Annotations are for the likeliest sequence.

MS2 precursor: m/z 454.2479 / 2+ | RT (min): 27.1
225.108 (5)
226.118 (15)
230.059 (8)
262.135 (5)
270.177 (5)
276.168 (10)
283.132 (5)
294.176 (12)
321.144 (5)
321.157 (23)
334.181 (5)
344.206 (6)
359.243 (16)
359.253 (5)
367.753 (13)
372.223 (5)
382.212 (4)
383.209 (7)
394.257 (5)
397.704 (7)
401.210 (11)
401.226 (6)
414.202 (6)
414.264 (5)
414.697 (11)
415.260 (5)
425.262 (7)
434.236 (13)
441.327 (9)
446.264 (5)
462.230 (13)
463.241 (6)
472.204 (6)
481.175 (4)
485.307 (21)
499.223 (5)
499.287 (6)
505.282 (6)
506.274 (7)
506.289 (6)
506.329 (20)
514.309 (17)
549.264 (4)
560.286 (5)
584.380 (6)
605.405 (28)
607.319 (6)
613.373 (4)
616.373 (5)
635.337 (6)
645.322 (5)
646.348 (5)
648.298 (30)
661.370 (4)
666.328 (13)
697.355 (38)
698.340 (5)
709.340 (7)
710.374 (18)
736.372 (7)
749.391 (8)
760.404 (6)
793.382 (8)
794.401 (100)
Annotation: none made
Best hit: not identified
Precursor neutral mass: 906.481 Da

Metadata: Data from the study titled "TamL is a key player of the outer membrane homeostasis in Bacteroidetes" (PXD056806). The sample originates from Flavobacterium johnsoniae. The sample: medium: CYE medium. Proteins were digested with trypsin. Instrument of acquisition: timsTOF Pro.